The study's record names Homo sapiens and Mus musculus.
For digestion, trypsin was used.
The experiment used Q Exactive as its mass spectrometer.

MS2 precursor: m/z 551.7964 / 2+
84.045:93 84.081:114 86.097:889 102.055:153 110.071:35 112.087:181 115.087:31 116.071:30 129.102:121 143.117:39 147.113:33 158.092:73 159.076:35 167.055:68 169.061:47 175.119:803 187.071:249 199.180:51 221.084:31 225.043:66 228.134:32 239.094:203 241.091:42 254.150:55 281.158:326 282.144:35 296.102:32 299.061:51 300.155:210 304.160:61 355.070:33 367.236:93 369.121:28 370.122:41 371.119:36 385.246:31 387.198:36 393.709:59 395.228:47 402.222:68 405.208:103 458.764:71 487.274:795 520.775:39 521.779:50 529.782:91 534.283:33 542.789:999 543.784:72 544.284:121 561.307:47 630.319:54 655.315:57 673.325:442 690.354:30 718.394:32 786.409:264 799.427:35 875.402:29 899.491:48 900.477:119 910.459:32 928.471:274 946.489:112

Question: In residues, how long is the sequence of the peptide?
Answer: 9 residues.

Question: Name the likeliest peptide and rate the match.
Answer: EGLIERTER
ID confidence: 0.99
Lower-ranked matches: none close

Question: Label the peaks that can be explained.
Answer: {"175.119": "y1", "304.160": "y2", "405.208": "y3", "561.307": "y4", "281.158": "y4(2+)", "690.354": "y5", "402.222": "y6(2+)", "458.764": "y7(2+)", "487.274": "y8(2+)", "187.071": "b2", "300.155": "b3", "799.427": "b7", "928.471": "b8", "158.092": "y1-NH3", "387.198": "y3-H2O", "544.284": "y4-NH3", "673.325": "y5-NH3", "786.409": "y6-NH3", "393.709": "y6-NH3(2+)", "899.491": "y7-NH3", "169.061": "b2-H2O", "282.144": "b3-H2O", "395.228": "b4-H2O", "910.459": "b8-H2O", "102.055": "a1", "159.076": "a2", "900.477": "a8", "542.789": "precursor-H2O(2+)", "84.045": "imm. E-H2O", "86.097": "imm. L/I", "112.087": "imm. R-NH3"}

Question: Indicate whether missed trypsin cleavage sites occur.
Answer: It contains 1, located after R6.

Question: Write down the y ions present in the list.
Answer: y1, y2, y3, y4, y5, y6, y7 and y8.

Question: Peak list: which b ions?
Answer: b2, b3, b7 and b8.

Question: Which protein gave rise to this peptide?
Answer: Large ribosomal subunit protein mL45 (MRPL45, Q9BRJ2, Homo sapiens), residues 103 to 111.